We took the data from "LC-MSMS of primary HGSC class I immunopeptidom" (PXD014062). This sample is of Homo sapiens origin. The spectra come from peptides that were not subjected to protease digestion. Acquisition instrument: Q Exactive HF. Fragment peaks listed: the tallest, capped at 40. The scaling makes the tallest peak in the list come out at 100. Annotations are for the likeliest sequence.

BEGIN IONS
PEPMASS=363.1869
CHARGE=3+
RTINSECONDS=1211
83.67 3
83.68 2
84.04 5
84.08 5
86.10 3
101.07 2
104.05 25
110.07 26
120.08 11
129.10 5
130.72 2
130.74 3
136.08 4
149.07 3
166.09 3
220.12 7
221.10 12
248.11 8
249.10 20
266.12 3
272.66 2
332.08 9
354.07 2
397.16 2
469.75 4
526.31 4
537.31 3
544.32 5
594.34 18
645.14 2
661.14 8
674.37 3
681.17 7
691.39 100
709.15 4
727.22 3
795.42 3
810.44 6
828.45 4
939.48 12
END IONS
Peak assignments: 166.09 y1 +F; 537.31 y4 +SRK; 594.34 y5 +G; 691.39 y6 +P; 828.45 y7 +H; 397.16 b3 +MQH; 674.37 y6-NH3; 810.44 y7-H2O; 939.48 y8-NH3; 469.75 y8-H2O^2; 266.12 internal QH; 526.31 internal PGSRK; 84.04 Imm-Q-NH3; 84.08 Imm-K-NH3; 101.07 Imm-Q; 104.05 Imm-M; 110.07 Imm-H; 120.08 Imm-F
Top candidate: MQHPGSRKF
P(correct): 99%
Elemental formula: C47H74N16O12S; Mass error: -0.4 ppm; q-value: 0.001; Taxon: Homo sapiens